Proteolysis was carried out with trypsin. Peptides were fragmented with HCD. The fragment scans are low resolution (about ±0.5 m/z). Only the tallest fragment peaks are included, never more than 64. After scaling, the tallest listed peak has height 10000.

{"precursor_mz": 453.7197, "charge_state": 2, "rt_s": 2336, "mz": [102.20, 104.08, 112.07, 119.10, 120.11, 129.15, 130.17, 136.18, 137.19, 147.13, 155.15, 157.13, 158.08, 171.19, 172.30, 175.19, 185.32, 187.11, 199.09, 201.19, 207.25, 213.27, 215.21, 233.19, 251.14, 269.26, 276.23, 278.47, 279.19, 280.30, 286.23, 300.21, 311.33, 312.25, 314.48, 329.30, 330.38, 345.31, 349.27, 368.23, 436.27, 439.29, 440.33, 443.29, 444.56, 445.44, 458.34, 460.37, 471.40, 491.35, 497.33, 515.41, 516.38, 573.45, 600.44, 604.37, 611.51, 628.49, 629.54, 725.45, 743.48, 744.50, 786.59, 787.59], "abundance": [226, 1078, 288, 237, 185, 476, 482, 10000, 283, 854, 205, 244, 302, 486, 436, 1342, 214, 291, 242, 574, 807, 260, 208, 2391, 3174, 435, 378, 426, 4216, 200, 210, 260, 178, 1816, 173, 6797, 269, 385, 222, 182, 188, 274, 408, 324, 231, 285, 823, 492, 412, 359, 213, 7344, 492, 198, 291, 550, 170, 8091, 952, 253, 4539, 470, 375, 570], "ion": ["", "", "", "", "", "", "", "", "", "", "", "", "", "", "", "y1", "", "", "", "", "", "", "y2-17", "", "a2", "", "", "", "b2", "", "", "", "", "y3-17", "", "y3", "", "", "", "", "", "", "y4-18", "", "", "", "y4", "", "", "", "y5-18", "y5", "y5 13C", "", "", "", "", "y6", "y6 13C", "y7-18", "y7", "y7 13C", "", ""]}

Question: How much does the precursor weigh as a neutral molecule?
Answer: First m/z − 1.00728, then × 2: 905.425 Da.

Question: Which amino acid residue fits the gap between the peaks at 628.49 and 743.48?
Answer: Gap of 114.99 observed, consistent with residue mass 115.03 for aspartate (D).

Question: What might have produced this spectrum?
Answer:
1) YDLGEPGR, probability 99%